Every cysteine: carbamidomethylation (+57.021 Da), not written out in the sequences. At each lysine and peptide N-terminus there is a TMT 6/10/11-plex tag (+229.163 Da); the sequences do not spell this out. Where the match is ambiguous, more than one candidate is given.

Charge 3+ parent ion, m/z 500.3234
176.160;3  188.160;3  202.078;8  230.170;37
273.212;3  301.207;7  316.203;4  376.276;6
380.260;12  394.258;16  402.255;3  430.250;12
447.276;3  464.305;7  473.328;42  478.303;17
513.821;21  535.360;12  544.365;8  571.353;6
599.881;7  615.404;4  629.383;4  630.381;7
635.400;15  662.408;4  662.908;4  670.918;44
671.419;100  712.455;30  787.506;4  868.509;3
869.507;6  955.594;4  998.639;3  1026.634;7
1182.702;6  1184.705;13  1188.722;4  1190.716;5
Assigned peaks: 230.170 (cleaved tag), 273.212 (a1+), 301.207 (b1+), 376.276 (y1+), 394.258 (b3++), 402.255 (a2+), 430.250 (b2+), 473.328 (y2+), 478.303 (b5++), 513.821 (b6++), 535.360 (y6++), 544.365 (y3+), 599.881 (y7++), 615.404 (y4+), 712.455 (y5+), 787.506 (b3+), 955.594 (b5+), 998.639 (a6+), 1026.634 (b6+)
Call: AEKPAAPK
Estimated confidence: 0.99
Modifications: only the fixed ones
Molecular formula: C60[13C]12H122N13[15N]3O17
Error: -0.3 ppm
Matched intensity: 48%
Backbone bonds with an ion: 7 of 7
Residues the ladder does not order: none

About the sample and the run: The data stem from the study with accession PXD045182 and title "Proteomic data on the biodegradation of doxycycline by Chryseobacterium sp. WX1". Organism of origin: Chryseobacterium sp. P567. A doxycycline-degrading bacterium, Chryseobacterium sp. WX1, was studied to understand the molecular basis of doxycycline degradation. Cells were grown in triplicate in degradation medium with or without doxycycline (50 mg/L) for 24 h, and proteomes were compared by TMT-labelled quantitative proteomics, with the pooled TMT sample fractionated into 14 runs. Experimental condition: strain: WX1; material: cells; time: 24 h; medium: doxycycline degradation medium. Protease: trypsin. Peptides were fragmented with HCD and the spectra were recorded on Orbitrap Exploris 480.